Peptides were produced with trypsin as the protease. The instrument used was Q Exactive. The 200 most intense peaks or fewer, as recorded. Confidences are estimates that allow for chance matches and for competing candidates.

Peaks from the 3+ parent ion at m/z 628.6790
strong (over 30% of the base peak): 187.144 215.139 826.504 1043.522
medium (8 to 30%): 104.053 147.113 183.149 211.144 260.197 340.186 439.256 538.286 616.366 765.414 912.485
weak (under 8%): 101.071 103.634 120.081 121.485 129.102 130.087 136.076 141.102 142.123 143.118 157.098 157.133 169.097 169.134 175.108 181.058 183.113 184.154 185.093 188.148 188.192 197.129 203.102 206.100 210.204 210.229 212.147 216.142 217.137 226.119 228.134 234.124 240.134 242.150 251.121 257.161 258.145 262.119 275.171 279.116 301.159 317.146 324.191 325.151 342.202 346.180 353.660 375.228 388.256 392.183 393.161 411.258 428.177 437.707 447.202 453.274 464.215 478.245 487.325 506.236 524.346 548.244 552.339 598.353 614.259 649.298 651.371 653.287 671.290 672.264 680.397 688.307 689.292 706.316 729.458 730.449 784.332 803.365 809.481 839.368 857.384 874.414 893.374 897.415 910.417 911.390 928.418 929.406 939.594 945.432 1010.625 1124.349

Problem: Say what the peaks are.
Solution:
- 147.113: y1 +K
- 275.171: y2 +Q
- 388.256: y3 +L
- 487.325: y4 +V
- 616.366: y5 +E
- 729.458: y6 +L
- 826.504: y7 +P
- 939.594: y8 +L
- 1010.625: y9 +A
- 203.102: b2 +TT
- 317.146: b3 +N
- 464.215: b4 +F
- 649.298: b6 +NA
- 706.316: b7 +G
- 803.365: b8 +P
- 874.414: b9 +A
- 945.432: b10 +A
- 129.102: y1-H2O
- 130.087: y1-NH3
- 257.161: y2-H2O
- 258.145: y2-NH3
- 598.353: y5-H2O
- 809.481: y7-NH3
- 185.093: b2-H2O
- 688.307: b7-H2O
- 689.292: b7-NH3
- 857.384: b9-NH3
- 928.418: b10-NH3
- 175.108: a2
- 226.119: AGP internal
- 240.134: PAA internal
- 324.191: LEV-H2O internal
- 340.186: PLE internal
- 342.202: LEV internal
- 439.256: PLEV internal
- 447.202: NFNA internal
- 453.274: LPLE internal
- 552.339: PLEVL internal
- 680.397: PLEVLQ internal
- 101.071: Q immonium
- 120.081: F immonium

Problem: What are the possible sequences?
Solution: TTNFNAGPAALPLEVLQK
Reliability: 0.99
Next best: nothing close